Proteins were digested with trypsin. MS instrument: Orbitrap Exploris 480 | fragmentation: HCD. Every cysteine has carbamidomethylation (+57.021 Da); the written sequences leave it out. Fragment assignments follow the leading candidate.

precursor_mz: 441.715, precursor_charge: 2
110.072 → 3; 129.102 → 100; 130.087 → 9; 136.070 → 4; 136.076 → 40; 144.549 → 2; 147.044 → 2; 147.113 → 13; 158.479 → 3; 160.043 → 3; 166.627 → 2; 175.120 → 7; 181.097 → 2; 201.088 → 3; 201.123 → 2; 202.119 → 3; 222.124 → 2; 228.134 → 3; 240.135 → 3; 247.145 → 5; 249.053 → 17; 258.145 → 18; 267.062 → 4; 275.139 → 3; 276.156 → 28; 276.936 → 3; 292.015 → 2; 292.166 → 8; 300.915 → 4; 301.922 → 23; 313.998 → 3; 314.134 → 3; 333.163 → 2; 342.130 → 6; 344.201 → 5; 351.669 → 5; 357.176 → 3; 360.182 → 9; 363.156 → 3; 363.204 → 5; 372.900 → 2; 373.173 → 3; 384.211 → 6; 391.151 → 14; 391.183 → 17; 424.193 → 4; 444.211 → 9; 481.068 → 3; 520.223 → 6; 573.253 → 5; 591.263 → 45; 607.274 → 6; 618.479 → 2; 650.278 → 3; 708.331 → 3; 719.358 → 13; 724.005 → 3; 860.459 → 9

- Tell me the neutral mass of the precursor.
  Multiplying (m/z − 1.00728) by 2 gives a neutral mass of 881.415 Da.

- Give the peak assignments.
  y1: 147.113
y2: 276.156
y3: 391.183
y4: 520.223
y5: 591.263
y6: 719.358
y6++: 360.182
b2: 292.166
b3: 363.204
b5: 607.274
y1-H2O: 129.102
y1-NH3: 130.087
y2-H2O: 258.145
y3-H2O: 373.173
y5-H2O: 573.253
y6-NH3++: 351.669
b2-NH3: 275.139
int(AE): 201.088
int(KAED): 444.211
immonium Y: 136.076

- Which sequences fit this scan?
  YKAEDEK (near certain)

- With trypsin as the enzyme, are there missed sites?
  Missed cleavages: 1; C-terminal to K2.

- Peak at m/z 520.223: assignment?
  m/z 520.223 corresponds to y4, i.e. the last 4 residues (EDEK), charge 1+.